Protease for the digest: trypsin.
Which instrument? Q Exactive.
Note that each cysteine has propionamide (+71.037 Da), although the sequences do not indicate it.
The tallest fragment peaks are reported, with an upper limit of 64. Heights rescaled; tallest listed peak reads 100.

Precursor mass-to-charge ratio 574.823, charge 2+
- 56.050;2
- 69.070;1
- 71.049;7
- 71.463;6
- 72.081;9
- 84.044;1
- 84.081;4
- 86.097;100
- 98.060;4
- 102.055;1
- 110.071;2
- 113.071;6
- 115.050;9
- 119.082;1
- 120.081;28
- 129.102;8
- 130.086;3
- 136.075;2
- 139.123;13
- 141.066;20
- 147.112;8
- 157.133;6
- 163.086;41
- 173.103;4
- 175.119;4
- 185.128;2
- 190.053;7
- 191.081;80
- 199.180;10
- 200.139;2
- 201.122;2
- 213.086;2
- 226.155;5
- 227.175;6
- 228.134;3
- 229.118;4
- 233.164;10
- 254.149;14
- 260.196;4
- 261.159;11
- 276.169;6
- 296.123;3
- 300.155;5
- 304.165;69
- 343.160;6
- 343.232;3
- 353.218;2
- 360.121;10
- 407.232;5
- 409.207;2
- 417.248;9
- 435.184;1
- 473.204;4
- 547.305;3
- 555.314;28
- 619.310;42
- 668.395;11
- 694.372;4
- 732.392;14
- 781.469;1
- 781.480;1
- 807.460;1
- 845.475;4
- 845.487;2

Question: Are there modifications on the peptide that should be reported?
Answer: Yes (carbamylation on the N-terminus and oxidation on M7).

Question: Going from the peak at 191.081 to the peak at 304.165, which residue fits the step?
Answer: Observed difference: 113.084. Matching residue: leucine or isoleucine (L/I). Residue mass: 113.084.

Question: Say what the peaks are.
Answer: 147.112 is y1 +K | 260.196 is y2 +L | 407.232 is y3 +M[+15.9949] | 619.310 is y5 +PD | 732.392 is y6 +L | 845.475 is y7 +I | 191.081 is b1 +[+43.0058]-F | 304.165 is b2 +L | 417.248 is b3 +I | 129.102 is y1-H2O | 130.086 is y1-NH3 | 343.232 is y3-CH4SO | 555.314 is y5-CH4SO | 668.395 is y6-CH4SO | 781.480 is y7-CH4SO | 163.086 is a1 | 276.169 is a2 | 199.180 is internal-LI-CO | 213.086 is internal-PD | 227.175 is internal-LI | 360.121 is internal-PDM[+15.9949] | 473.204 is internal-LPDM[+15.9949] | 84.081 is Imm-K-NH3 | 86.097 is Imm-L/I | 120.081 is Imm-F

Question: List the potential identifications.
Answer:
#1 [+43.0058]-FLILPDM[+15.9949]LK (90%)

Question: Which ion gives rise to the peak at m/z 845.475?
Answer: The peak at m/z 845.475 is assigned to y7, which represents the last 7 residues (ILPDMLK), charge 1+.

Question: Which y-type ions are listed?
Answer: y1, y2, y3, y5, y6 and y7.